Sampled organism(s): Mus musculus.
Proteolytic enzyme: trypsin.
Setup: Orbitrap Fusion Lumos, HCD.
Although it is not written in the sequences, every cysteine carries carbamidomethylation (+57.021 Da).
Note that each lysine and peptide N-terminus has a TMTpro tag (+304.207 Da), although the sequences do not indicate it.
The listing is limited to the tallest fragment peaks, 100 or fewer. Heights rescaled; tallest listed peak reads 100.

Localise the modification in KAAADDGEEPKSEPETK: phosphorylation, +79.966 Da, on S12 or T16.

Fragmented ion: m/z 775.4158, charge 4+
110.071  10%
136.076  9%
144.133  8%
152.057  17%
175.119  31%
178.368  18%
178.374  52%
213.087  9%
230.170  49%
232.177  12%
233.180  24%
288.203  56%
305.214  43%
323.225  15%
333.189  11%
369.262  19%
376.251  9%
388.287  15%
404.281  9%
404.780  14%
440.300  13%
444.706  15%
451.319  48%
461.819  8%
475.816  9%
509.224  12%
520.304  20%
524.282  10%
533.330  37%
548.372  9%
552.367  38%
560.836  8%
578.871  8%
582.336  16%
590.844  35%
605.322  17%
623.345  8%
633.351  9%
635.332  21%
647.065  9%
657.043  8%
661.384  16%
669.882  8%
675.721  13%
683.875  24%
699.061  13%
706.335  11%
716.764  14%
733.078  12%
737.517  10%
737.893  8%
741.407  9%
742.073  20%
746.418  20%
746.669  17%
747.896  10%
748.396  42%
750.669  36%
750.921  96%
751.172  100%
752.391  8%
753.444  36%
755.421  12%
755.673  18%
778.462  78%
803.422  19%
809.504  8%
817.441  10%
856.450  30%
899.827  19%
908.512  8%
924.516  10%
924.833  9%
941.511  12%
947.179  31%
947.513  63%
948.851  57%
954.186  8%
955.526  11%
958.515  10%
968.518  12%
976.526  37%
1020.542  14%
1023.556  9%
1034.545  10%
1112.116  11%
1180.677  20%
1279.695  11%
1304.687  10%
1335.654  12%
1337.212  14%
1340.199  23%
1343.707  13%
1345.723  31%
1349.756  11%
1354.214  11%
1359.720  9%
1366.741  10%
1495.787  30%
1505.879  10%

With the modification at S12, the peptide reads KAAADDGEEPKS[+79.9663]EPETK. y2 at 552.367 and y4 at 778.462 can be explained by S12 but not by T16.

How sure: 0.99
Identified fragments: y1 = 451.319, y2 = 552.367, y4 = 778.462, b1 = 737.517, b1++ = 369.262, b2++ = 404.780, b3++ = 440.300, b4++ = 475.816, b5++ = 533.330, b6 = 1180.677, b6++ = 590.844, b8 = 1366.741, b8++ = 683.875, b9 = 1495.787, b9++ = 748.396, b11+++ = 675.721, y6-H3PO4 = 976.526, y8-H3PO4 = 1505.879, y8-H3PO4++ = 753.444, y12-H3PO4++ = 968.518, b6-NH3++ = 582.336, b13-H3PO4++ = 1112.116, precursor-H3PO4++++ = 750.921, cleaved tag = 305.214, precursor-H3PO4++++ 13C = 751.172